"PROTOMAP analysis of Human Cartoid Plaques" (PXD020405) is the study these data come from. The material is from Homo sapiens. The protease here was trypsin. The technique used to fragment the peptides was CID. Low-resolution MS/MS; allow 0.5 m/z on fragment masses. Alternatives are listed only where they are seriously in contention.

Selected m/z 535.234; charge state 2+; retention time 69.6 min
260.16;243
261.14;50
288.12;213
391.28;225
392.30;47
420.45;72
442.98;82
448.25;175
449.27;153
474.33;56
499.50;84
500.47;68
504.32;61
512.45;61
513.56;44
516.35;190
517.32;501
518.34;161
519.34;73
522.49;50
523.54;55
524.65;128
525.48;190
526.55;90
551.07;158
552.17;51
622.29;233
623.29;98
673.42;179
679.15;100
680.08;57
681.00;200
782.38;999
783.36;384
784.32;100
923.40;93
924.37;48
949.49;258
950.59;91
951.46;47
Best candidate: C(pam)LC(cam)AC(cam)PFK, probability 0.75
Observed mass: 1068.453 Da
Marked peaks:
- y3+ +PFK, 391.28
- y5+ +AC(cam), 622.29
- y6+ +C(cam), 782.38
- b2+ +C(pam)L, 288.12
- b5+ +C(cam)AC(cam), 679.15
- b7+ +PF, 923.40
- a2+, 260.16
- b3+ or y7++, 448.25
- y3+ isotope, 392.30
- y5+ isotope, 623.29
- b5+ isotope, 680.08
- y6+ isotope, 783.36
- b7+ isotope, 924.37